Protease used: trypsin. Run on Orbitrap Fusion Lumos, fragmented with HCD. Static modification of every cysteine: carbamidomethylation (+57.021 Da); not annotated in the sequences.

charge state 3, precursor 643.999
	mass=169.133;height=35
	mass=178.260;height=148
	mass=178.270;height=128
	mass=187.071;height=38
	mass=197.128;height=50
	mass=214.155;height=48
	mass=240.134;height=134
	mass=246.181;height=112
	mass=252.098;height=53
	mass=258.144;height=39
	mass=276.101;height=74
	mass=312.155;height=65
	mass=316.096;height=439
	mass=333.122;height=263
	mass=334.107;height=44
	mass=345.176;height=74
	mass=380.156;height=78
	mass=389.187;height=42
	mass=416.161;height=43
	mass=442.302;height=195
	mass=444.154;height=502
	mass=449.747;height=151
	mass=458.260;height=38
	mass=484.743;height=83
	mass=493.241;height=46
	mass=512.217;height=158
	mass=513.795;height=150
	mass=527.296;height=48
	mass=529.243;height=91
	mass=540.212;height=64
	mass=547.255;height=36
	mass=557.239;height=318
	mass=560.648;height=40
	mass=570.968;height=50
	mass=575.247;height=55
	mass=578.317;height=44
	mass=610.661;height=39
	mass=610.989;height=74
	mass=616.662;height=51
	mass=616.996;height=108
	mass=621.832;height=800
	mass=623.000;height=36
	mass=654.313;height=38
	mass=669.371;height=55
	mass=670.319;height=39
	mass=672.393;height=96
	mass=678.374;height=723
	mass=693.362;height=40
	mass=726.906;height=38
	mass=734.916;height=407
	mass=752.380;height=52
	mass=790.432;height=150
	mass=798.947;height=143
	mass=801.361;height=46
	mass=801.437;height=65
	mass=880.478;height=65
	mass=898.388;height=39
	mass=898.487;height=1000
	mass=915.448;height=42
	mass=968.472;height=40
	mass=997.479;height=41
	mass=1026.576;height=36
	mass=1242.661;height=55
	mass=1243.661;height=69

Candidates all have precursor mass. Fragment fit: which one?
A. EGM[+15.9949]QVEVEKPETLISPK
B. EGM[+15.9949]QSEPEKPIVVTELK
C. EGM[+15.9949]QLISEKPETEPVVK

Select C (EGM[+15.9949]QLISEKPETEPVVK).

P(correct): 99%
Peak assignments:
m/z 169.13: int PV-CO
m/z 187.07: b2
m/z 197.13: int PV
m/z 240.13: int EK-H2O
m/z 246.18: y2
m/z 258.14: int EK
m/z 276.10: int M[+15.9949]Q
m/z 316.10: b3-H2O
m/z 333.12: int GM[+15.9949]Q
m/z 334.11: b3
m/z 345.18: int SEK
m/z 389.19: int M[+15.9949]QL
m/z 442.30: y4
m/z 444.15: b4-H2O
m/z 449.75: y8++
m/z 458.26: int ISEK
m/z 513.80: y9++
m/z 547.26: a5
m/z 557.24: b5-H2O
m/z 575.25: b5
m/z 578.32: y10++
m/z 621.83: y11++
m/z 669.37: y12-H2O++
m/z 670.32: b6-H2O
m/z 672.39: y6
m/z 678.37: y12++
m/z 734.92: y13++
m/z 790.43: y14-NH3++
m/z 798.95: y14++
m/z 801.44: y7
m/z 880.48: y8-H2O
m/z 898.49: y8
m/z 1026.58: y9
m/z 1242.66: y11
m/z 1243.66: y11 13C